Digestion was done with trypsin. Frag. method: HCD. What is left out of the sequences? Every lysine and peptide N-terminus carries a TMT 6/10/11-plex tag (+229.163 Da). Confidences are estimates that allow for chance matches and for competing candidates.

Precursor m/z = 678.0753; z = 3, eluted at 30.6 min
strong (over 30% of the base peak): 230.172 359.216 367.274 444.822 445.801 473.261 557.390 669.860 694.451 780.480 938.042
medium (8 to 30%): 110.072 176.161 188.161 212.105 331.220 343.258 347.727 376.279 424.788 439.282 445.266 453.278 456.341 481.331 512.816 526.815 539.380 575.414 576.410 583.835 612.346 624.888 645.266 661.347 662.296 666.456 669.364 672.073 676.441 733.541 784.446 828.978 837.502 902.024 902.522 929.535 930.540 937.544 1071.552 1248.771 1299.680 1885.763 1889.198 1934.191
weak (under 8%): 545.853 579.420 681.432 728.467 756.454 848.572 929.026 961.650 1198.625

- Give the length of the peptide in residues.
  Length: 12 residues.

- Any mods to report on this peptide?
  None.

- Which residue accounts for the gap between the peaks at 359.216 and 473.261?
  A gap of 114.045 fits asparagine (N), residue mass 114.043.

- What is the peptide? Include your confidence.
  ENPTISAELDKK, 0.99

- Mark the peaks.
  {"y1": 376.279, "y2": 733.541, "y2++": 367.274, "y3": 848.572, "y3++": 424.788, "y4": 961.650, "y4++": 481.331, "y5++": 545.853, "y7": 1248.771, "y7++": 624.888, "y8++": 681.432, "y10++": 780.480, "y11++": 837.502, "b1": 359.216, "b2": 473.261, "b5": 784.446, "b8": 1071.552, "b10": 1299.680, "b11++": 828.978, "a1": 331.220, "a2": 445.266, "a5": 756.454, "parent-H2O+++": 672.073, "cleaved tag": 230.172}

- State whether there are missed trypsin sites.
  n = 1; after K11.

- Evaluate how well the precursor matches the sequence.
  Using the theoretical m/z of 678.0680, one obtains an error of +10.8 ppm.

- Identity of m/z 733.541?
  The peak at m/z 733.541 is the ion y2, which here means the last 2 residues (KK), charge 1+.

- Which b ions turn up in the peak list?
  b1, b2, b5, b8, b10 and b11.